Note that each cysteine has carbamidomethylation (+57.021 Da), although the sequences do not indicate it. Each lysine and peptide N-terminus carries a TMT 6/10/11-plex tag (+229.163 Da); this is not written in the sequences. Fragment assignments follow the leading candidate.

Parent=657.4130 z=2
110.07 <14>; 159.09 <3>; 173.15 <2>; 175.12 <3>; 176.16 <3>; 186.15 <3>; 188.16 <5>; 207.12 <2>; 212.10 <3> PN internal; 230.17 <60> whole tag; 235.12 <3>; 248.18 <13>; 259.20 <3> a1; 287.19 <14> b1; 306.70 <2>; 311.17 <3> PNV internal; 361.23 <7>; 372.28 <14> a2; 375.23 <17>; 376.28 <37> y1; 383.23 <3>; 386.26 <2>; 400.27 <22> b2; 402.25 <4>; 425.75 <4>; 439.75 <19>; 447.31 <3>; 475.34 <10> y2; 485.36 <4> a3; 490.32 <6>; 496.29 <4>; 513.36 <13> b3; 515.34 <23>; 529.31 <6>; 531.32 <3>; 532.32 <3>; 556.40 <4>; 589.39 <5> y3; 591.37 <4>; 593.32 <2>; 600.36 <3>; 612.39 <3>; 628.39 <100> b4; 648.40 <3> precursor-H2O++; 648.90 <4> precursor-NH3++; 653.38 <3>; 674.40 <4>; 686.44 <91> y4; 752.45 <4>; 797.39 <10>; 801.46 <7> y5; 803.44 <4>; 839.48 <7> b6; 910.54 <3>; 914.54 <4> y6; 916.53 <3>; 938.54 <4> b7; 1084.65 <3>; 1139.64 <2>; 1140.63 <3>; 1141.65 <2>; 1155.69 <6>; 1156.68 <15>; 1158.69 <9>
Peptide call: GLLDPNVK
P(correct): 0.99
Modified residues: only the fixed ones | Elemental formula: C54[13C]8H106N12[15N]2O16 | Calculated mass: 1312.8120 Da | Mass error: -0.4 ppm | Intensity explained: 62% | Backbone bonds with an ion: 7 of 7 | Observed mass: 1312.811 Da | Specificity: one end was not made by the enzyme | Residues the ladder does not order: none

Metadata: The study covers Homo sapiens and Mus musculus. Experimental condition: method: TMT isobaric labelling, high pH reversed-phase fractionation, nanoLC-MS/MS DDA; fraction: fraction 3. Peptides were generated by digestion with trypsin. Fragmentation was done with HCD.